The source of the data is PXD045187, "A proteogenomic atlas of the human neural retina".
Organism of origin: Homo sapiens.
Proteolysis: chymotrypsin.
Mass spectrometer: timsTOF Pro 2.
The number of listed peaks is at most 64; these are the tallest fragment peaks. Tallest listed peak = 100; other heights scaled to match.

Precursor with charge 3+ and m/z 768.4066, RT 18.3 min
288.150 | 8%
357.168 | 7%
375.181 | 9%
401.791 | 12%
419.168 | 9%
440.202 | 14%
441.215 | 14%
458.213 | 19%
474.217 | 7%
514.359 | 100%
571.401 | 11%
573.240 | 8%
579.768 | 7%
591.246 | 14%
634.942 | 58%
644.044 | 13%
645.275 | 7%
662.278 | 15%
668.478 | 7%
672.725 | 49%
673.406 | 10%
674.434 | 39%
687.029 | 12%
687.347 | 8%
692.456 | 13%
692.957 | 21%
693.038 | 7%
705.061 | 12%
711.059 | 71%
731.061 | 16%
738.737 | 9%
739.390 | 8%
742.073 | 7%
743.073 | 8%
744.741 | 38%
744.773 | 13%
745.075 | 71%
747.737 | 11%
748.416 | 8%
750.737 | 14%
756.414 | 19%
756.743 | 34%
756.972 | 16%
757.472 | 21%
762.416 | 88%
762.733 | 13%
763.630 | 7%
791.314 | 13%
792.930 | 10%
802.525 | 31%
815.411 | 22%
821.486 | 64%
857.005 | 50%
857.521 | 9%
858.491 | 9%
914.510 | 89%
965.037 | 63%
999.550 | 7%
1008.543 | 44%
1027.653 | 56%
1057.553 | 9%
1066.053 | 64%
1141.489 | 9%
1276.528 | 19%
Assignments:
ion	m/z
y9++	514.359
b11-H2O++	573.240
b6	591.246
y11++	634.942
b7	662.278
y6	674.434
y12++	692.456
y12++ isotope	692.957
y19+++	711.059
y20+++	744.741
y20+++ isotope	745.075
y13++	756.972
y13++ isotope	757.472
parent-H2O+++	762.416
parent-NH3+++	762.733
b8	791.314
y7	802.525
b15++	815.411
y14++	821.486
y15++	857.005
y15++ isotope	857.521
y16++	914.510
y17++	965.037
y18-H2O++	999.550
y18++	1008.543
y9	1027.653
y19-NH3++	1057.553
y19++	1066.053
b12	1276.528
ID: ATDSTDAEEDKIPKKSSVRLL
Conf.: 0.99
Modified residues: none
Share of listed intensity explained: 73%
Bonds covered: 13 of 20
Protein match: S-arrestin (SAG, P10523)
Species: Homo sapiens